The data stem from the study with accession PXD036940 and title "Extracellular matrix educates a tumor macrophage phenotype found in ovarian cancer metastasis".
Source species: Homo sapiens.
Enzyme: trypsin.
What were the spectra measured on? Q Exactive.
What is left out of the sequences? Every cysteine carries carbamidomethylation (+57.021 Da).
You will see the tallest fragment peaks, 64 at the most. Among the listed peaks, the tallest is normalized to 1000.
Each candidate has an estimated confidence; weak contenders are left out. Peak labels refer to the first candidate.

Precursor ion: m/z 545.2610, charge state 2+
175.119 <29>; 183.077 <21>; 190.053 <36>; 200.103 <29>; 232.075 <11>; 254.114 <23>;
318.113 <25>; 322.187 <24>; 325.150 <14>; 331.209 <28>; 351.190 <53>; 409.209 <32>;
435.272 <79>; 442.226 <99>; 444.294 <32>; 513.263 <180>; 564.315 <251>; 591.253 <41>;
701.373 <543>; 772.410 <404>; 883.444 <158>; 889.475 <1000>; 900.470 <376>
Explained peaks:
- y5+, 701.373
- y6+, 772.410
- y7+, 900.470
- y4+, 564.315
- p-CH4SO++, 513.263
- y7-NH3+, 883.444
- y7-NH3++, 442.226
- y3+, 435.272
- y5++, 351.190
- b5-CH4SO+, 591.253
- b1+, 190.053
- y1+, 175.119
- int QA, 200.103
- b2+, 318.113
- y2+, 322.187
- b2-CH4SO+, 254.114
- b3-CH4SO+, 325.150
Sequence: [+42.0106]-M[+15.9949]QAHELFR (prob. 99%)
Precursor mass error: +0.1 ppm
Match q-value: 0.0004
Source protein: Long-chain-fatty-acid--CoA ligase 1 (ACSL1, P33121)
Protein positions: 1-8
Precursor neutral mass: 1088.507 Da
Order not fixed by the main ion series: none